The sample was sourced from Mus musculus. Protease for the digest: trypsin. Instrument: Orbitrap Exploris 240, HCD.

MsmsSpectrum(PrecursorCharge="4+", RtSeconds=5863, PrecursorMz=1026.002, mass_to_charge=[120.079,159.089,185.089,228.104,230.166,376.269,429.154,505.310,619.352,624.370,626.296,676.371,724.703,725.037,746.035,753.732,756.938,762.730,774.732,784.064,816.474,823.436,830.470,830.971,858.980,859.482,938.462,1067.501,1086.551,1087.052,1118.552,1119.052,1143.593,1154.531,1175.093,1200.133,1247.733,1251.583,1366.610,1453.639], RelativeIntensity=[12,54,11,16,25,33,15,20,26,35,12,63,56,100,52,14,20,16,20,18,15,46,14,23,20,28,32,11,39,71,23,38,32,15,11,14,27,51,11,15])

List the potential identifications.
[+229.1629]-LDRFK[+229.1629]EPPAFGPM[+15.9949]C[+57.0215]DLLWSDPSEDFGNEK[+229.1629] [0.99]

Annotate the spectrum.
376.269 y1 +K[+229.1629], 505.310 y2 +E, 619.352 y3 +N, 676.371 y4 +G, 823.436 y5 +F, 938.462 y6 +D, 1067.501 y7 +E, 1154.531 y8 +S, 1251.583 y9 +P, 626.296 y9++, 1366.610 y10 +D, 1453.639 y11 +S, 1247.733 b6, 624.370 b6++, 756.938 b9++ +PPA, 830.470 b10++ +F, 858.980 b11++ +G, 1118.552 b15++, 746.035 b15+++, 1175.093 b16++ +L, 185.089 internal PS, 429.154 internal DPSE, 120.079 Imm-F, 159.089 Imm-W, 230.166 tag ion, 830.971 b10++ isotope, 859.482 b11++ isotope, 1119.052 b15++ isotope

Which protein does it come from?
Serine/threonine-protein phosphatase 2B catalytic subunit beta isoform (Ppp3cb, P48453), residues 224 to 252.